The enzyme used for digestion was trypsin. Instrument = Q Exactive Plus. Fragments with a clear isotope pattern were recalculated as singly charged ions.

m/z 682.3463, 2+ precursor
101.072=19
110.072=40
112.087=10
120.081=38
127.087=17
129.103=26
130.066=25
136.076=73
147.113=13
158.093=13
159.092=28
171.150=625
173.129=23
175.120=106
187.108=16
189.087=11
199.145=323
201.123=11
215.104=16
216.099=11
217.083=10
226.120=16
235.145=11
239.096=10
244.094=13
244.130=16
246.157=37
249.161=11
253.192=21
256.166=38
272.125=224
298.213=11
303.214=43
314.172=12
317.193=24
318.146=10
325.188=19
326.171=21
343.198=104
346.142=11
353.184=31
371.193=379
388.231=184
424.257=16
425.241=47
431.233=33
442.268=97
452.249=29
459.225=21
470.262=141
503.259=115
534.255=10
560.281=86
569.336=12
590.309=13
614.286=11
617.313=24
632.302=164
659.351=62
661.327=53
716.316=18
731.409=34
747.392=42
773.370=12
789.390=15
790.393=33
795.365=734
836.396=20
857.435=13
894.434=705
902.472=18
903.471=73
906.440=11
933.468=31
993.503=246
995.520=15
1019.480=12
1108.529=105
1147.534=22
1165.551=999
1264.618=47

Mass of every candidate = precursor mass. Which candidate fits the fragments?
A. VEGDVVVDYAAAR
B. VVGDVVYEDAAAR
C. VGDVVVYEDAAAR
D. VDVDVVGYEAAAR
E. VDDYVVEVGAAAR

Choice B, VVGDVVYEDAAAR.

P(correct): 99%
Identified fragments:
175.120 y1
246.157 y2
317.193 y3
388.231 y4
503.259 y5
632.302 y6
795.365 y7
894.434 y8
993.503 y9
1108.529 y10
1165.551 y11
1264.618 y12
199.145 b2
256.166 b3
371.193 b4
470.262 b5
569.336 b6
158.093 y1-NH3
614.286 y6-H2O
1147.534 y11-H2O
353.184 b4-H2O
452.249 b5-H2O
171.150 a2
343.198 a4
442.268 a5
187.108 int. DV-CO
215.104 int. DV
272.125 int. VGD
314.172 int. DVV
112.087 imm R-NH3
136.076 imm Y